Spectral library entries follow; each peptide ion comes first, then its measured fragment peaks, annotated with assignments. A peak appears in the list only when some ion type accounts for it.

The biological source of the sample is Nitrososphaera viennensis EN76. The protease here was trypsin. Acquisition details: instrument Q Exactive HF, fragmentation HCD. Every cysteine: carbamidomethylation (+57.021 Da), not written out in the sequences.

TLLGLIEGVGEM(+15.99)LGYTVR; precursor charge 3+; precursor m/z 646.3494
(175.118,16) y1
(187.143,96) a2
(214.118,13) internal GVG
(215.138,59) b2
(284.196,18) internal LLG
(300.155,12) internal IEG
(334.105,21) internal GEM(+15.99)
(367.232,8) b4-H2O
(375.233,14) y3
(385.243,7) b4
(428.222,8) y7++
(498.327,12) b5
(538.297,26) y4
(595.318,100) y5
(708.401,49) y6
(779.464,7) b8-H2O
(791.436,9) y7-CH4SO
(797.473,9) b8
(855.437,13) y7
(977.501,20) y9-CH4SO
(984.480,9) y8
(1041.499,46) y9
(1133.594,9) y11-CH4SO
(1197.593,20) y11
(1326.626,13) y12
Assignment confidence: 99%

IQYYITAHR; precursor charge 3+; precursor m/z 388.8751
(136.075,100) Imm-Y
(156.592,3) y2++
(158.092,4) y1-NH3
(175.118,31) y1
(209.102,3) internal AH
(215.138,3) internal IT
(225.122,10) b2-NH3
(242.149,26) b2
(242.634,7) y4++
(249.159,11) internal YI-CO
(264.133,13) internal QY-CO
(277.154,3) internal YI
(292.127,4) internal QY
(295.150,6) y2-NH3
(299.138,34) internal YY-CO
(299.174,7) y5++
(310.150,3) internal TAH
(312.176,14) y2
(327.133,15) internal YY
(380.707,6) y6++
(383.213,30) y3
(405.212,12) b3
(455.191,4) internal QYY
(462.238,8) y7++
(466.251,3) y4-H2O
(467.234,6) y4-NH3
(484.261,85) y4
(517.262,21) y8-H2O++
(517.758,17) y8-NH3++
(540.280,3) a4
(568.274,3) b4
(579.336,3) y5-H2O
(580.319,2) y5-NH3
(597.345,57) y5
(742.396,2) y6-H2O
(760.407,37) y6
(923.470,4) y7
Assignment confidence: 99%

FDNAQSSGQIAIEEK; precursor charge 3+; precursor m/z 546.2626
(120.080,53) Imm-F
(129.102,13) y1-H2O
(130.086,6) y1-NH3
(145.060,6) internal SG
(147.076,5) internal SS-CO
(147.112,15) y1
(157.133,15) internal IA-CO
(158.092,5) internal NA-CO
(175.071,7) internal SS
(185.128,15) internal IA
(186.087,27) internal NA
(230.076,5) internal DN
(235.107,10) a2
(243.133,7) internal IE
(258.144,19) y2-H2O
(263.102,14) b2
(273.118,9) internal SGQ
(276.154,29) y2
(301.113,8) internal DNA
(314.144,6) internal NAQ
(314.169,6) internal AIE
(351.703,6) y6++
(360.149,7) internal QSSG
(377.145,17) b3
(387.186,28) y3-H2O
(405.196,27) y3
(406.728,6) y7-H2O++
(420.185,7) a4
(448.181,20) b4
(518.280,37) y4
(559.212,8) b5-NH3
(576.240,15) b5
(589.317,100) y5
(645.262,6) b6-H2O
(646.247,5) b6-NH3
(663.270,5) b6
(702.401,53) y6
(813.434,9) y7-NH3
(870.452,9) y8-NH3
(887.481,19) y8
(917.372,5) b9-H2O
(918.361,9) b9-NH3
(935.382,14) b9
(974.510,7) y9
(1061.539,6) y10
Assignment confidence: 99%

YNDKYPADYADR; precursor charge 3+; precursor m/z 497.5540
(136.075,100) Imm-Y
(141.102,3) internal PA-CO
(158.092,3) y1-NH3
(169.097,2) internal PA
(175.118,19) y1
(230.076,3) internal ND
(244.128,6) internal DK
(250.117,2) a2
(251.102,5) internal DY-CO
(261.086,4) b2-NH3
(262.625,2) y4++
(278.112,4) b2
(279.097,2) internal DY
(284.123,2) internal PAD
(290.145,3) y2
(344.157,2) y3-NH3
(358.169,2) internal NDK
(361.181,14) y3
(391.178,3) b6++
(404.184,7) y7++
(407.191,4) internal DKY
(485.716,2) y8++
(504.207,5) b4-NH3
(521.232,11) b4
(524.244,29) y4
(607.276,2) y10++
(622.245,3) y5-NH3
(639.271,32) y5
(664.299,6) y11++
(666.291,2) b5-H2O
(667.268,6) b5-NH3
(684.298,7) b5
(710.306,10) y6
(807.360,35) y7
(970.422,9) y8
Assignment confidence: 99%